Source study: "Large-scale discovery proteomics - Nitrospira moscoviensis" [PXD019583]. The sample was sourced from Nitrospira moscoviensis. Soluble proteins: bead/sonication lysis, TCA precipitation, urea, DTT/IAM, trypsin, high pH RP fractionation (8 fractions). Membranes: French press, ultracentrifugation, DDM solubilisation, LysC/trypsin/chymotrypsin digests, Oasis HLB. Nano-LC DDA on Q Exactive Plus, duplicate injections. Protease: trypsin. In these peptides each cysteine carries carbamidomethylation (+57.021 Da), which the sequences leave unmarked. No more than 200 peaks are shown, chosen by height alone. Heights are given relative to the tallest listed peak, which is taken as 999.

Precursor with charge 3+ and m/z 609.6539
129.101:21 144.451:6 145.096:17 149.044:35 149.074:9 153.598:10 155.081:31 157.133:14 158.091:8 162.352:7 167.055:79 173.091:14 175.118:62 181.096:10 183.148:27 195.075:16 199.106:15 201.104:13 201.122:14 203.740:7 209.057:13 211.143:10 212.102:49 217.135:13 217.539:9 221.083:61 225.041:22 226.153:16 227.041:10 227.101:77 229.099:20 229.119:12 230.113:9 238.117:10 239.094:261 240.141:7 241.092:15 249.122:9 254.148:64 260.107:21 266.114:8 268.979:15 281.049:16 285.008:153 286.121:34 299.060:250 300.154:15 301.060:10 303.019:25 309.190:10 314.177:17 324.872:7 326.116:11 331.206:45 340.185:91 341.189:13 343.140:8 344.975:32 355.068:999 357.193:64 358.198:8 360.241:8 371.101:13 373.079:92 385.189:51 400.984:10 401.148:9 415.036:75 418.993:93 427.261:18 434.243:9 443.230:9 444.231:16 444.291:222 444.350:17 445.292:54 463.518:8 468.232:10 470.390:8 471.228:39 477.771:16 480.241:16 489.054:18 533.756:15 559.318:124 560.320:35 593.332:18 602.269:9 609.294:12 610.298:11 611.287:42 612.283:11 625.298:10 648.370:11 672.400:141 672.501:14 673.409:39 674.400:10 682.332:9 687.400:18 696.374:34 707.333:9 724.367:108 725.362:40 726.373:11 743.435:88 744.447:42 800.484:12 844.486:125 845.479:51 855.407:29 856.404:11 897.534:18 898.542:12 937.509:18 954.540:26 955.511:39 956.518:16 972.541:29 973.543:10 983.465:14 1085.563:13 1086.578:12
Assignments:
175.12,y1
331.21,y3
444.29,y4
559.32,y5
672.40,y6
743.44,y7
844.49,y8
972.54,y9
229.10,b2
286.12,b3
385.19,b4
611.29,b6
724.37,b7
855.41,b8
983.47,b9
158.09,y1-NH3
314.18,y3-NH3
427.26,y4-NH3
954.54,y9-H2O
955.51,y9-NH3
477.77,y9-H2O^2
1085.56,y10-H2O
201.10,a2
357.19,a4
696.37,a7
254.15,internal-PGV
300.15,internal-ALD
340.19,internal-PEL
471.23,internal-PELM
480.24,internal-PGVPE
341.19,internal-PEL isotope
358.20,a4 isotope
445.29,y4 isotope
560.32,y5 isotope
673.41,y6 isotope
856.40,b8 isotope
956.52,y9-NH3 isotope
973.54,y9 isotope
Call: MPGVPELMQTALDLGVR
ID confidence: 99%
Formula: C79H135N21O24S2
Calculated monoisotopic mass: 1825.9430 Da
Error: -1.7 ppm
Matched intensity: 35%
Bond coverage: 13 of 16
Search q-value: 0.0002
Protein: Peroxiredoxin family protein (NITMOv2_4518, A0A0K2GJU5)
Neutral mass: 1825.940 Da
Order not fixed by the main ion series: M1-P2, P5-E6, G15-V16